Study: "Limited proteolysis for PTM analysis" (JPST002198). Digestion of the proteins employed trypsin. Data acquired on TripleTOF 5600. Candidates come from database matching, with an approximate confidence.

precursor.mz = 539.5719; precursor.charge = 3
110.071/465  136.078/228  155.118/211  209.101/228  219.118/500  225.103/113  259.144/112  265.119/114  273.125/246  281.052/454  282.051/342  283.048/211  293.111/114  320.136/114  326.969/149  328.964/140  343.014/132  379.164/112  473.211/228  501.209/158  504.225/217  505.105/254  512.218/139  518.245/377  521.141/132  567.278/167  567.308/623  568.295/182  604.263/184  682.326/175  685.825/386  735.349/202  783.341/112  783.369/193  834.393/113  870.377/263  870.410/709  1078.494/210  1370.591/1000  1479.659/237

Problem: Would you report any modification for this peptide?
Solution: Yes, the peptide carries oxidation on M1.

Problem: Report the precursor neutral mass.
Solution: The calculation (m/z − 1.00728) × 3 returns 1615.694 Da.

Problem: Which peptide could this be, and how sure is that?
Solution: M[Oxidation]VYEAHSTDYQTR
How sure: secure

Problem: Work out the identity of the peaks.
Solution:
mz,ion
567.278,y4
682.326,y5
783.369,y6
870.410,y7
504.225,y8++
1078.494,y9
604.263,y10++
1370.591,y11
735.349,y12++
259.144,y2-NH3
219.118,a2
501.209,int(YEAH)
110.071,imm. H
136.078,imm. Y

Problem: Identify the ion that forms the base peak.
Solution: Peak at m/z 1370.591, assigned y11: the last 11 residues (YEAHSTDYQTR), charge 1+.

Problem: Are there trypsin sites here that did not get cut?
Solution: Zero missed sites.

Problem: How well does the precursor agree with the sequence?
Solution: The calculated m/z comes out at 539.5718, for an error of +0.1 ppm.

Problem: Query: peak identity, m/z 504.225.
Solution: The ion y8++ accounts for m/z 504.225: the last 8 residues (HSTDYQTR), charge 2+.